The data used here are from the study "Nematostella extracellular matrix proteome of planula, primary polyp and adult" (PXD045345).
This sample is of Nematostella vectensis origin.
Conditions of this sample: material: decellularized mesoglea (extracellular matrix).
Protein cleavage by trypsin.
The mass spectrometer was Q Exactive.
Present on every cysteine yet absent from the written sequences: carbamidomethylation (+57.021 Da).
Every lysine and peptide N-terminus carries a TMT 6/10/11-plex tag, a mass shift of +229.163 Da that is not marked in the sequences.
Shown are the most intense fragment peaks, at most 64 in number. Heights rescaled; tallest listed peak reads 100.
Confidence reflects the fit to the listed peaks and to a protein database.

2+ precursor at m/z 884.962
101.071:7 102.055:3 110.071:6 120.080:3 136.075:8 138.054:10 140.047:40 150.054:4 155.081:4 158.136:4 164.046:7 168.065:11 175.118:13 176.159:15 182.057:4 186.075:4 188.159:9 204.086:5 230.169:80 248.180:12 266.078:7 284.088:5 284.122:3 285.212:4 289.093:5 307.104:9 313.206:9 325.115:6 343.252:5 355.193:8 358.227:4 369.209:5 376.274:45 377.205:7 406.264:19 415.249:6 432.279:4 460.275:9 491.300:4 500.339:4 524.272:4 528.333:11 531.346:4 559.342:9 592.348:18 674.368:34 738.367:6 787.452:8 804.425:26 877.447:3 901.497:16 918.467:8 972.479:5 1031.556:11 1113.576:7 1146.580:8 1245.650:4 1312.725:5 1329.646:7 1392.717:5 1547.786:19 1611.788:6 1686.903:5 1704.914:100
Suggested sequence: M(+15.99)FVDLNPDTDK
Est. probability: 0.99
PTMs: oxidation on M1 | Calculated mass: 1767.9119 Da | Share of listed intensity explained: 43% | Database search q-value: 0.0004 | From protein: Guanine nucleotide-binding protein subunit alpha (NEMVEDRAFT_v1g242737, A7S470) | Observed mass: 1767.909 Da
Peak labels: 120.080 imm(F) | 230.169 intact tag | 376.274 y1 | 377.205 b1 | 460.275 b2-CH4SO | 491.300 y2 | 524.272 b2 | 559.342 b3-CH4SO | 592.348 y3 | 674.368 b4-CH4SO | 738.367 b4 | 787.452 b5-CH4SO | 804.425 y5 | 901.497 b6-CH4SO | 918.467 y6 | 1031.556 y7 | 1113.576 b8-CH4SO | 1146.580 y8 | 1245.650 y9 | 1329.646 b10-CH4SO | 1392.717 y10